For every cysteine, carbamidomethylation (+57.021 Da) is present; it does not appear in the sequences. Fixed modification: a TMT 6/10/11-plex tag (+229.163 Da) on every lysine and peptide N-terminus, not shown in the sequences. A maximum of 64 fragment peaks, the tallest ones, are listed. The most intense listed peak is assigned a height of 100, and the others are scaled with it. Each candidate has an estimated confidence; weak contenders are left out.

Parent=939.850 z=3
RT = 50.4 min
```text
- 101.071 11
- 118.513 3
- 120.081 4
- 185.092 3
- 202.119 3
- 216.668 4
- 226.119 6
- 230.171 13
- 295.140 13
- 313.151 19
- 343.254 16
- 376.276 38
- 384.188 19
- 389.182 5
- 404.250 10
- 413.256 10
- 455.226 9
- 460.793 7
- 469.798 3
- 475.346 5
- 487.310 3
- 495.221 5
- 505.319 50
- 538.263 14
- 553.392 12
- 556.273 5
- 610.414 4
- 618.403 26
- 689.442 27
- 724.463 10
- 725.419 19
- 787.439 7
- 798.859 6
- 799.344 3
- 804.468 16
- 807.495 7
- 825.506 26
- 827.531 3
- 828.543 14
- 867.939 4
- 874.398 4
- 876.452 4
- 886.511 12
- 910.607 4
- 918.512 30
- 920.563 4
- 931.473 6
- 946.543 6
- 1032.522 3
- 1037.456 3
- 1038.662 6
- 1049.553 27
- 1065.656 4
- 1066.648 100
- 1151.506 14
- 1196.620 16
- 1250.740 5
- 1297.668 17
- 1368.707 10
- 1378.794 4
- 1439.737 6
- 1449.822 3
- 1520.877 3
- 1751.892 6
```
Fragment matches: 101.071 is Imm-Q, 120.081 is Imm-F, 185.092 is int(PS), 226.119 is int(QP), 230.171 is intact tag, 295.140 is int(QPS-H2O), 313.151 is int(QPS), 343.254 is b1, 376.276 is y1, 384.188 is int(PSQA), 455.226 is int(PSQAA), 487.310 is y2-H2O, 505.319 is y2, 553.392 is b3, 556.273 is int(PSQAAT), 610.414 is b4, 618.403 is y3, 689.442 is y4, 724.463 is b5, 787.439 is y5-NH3, 804.468 is y5, 807.495 is b6-H2O, 825.506 is b6, 867.939 is y14-NH3^2, 876.452 is y14^2, 918.512 is y6, 931.473 is y15-H2O^2, 1032.522 is y7-NH3, 1049.553 is y7, 1066.648 is b8, 1196.620 is y8, 1250.740 is b10, 1297.668 is y9, 1368.707 is y10, 1378.794 is b11, 1439.737 is y11, 1449.822 is b12, 1520.877 is b13, 1751.892 is y14
Likeliest peptide: LPIGNTIQPSQAATFMNDAIEK (99%)
PTMs: only the fixed ones
Molecular formula: C119[13C]8H207N29[15N]2O38S
Bond coverage: 18 of 21
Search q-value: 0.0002
Organism: Rattus norvegicus

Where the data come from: The sample material stems from Rattus norvegicus. Conditions of this sample: material: adenohypophysis; multiplexed conditions: negative control and GnRH (gonadorelin) treated. Digest: trypsin. Peptides were fragmented with HCD and the spectra were recorded on Q Exactive HF.